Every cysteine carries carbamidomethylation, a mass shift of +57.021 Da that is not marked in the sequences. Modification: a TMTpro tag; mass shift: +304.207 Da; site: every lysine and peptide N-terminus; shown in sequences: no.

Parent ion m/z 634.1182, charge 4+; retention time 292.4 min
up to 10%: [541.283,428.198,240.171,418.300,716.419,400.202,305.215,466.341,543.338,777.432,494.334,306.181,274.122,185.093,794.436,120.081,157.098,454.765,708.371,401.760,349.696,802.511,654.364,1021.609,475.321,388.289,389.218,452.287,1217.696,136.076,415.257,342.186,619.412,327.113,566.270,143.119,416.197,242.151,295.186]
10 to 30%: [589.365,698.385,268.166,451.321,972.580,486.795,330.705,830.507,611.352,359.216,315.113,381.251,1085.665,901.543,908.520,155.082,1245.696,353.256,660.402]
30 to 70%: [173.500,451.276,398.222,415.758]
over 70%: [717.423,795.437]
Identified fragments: 451.321 is y1, 611.352 is y2, 306.181 is y2^2+, 698.385 is y3, 349.696 is y3^2+, 795.437 is y4, 398.222 is y4^2+, 908.520 is y5, 454.765 is y5^2+, 1021.609 is y6, 418.300 is b1, 475.321 is b2, 589.365 is b3, 660.402 is b4, 717.423 is b5, 830.507 is b6, 901.543 is b7, 972.580 is b8, 1085.665 is b9, 1245.696 is b10, 777.432 is y4-18, 389.218 is y4-18^2+, 802.511 is a6, 1217.696 is a10, 155.082 is int(PG), 157.098 is int(PS-28), 185.093 is int(PS), 242.151 is int(AGI), 268.166 is int(PGL), 274.122 is int(LC), 315.113 is int(CPG), 381.251 is int(PGLL), 416.197 is int(AALC), 428.198 is int(LCPG), 494.334 is int(PGLLL), 305.215 is cleaved tag
Proposed sequence: LGNAGIAALCPGLLLPSCK (99%)
Calculated mass: 2532.4417 Da; Mass error: +0.8 ppm; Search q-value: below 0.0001; From protein: Ribonuclease inhibitor (Rnh1, Q91VI7); Location: 234-252; Order not fixed by the main ion series: P11-L13

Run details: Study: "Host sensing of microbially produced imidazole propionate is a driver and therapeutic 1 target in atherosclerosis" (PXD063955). The sample was obtained from Mus musculus. For digestion, trypsin was used. Spectra were recorded on Orbitrap Fusion using HCD fragmentation.